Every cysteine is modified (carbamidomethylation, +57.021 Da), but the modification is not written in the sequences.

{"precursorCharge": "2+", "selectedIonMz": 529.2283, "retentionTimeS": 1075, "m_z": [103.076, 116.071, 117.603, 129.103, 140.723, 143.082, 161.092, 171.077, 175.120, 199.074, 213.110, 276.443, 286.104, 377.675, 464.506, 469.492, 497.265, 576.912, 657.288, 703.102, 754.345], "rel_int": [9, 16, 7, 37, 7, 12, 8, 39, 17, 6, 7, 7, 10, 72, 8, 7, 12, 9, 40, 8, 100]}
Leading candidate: STDPCQGHR - high, 99%
PTMs: only the fixed ones
Mass error: +1.3 ppm
Intensity explained: 68%
Cleavages seen: 4 of 8
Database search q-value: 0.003
Neutral mass: 1056.442 Da
Labelled peaks: a2 = 161.092; b2-18 = 171.077; y1 = 175.120; b3-18 = 286.104; y6^2 = 377.675; y4 = 497.265; y5 = 657.288; y6 = 754.345

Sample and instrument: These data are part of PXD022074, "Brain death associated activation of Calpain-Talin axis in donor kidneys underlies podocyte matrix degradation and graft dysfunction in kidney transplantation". Derived from Homo sapiens. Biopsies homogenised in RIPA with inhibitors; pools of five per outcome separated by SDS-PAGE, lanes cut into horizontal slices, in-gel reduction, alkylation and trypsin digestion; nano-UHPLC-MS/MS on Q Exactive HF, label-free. Digested with trypsin. These spectra were measured on Q Exactive HF.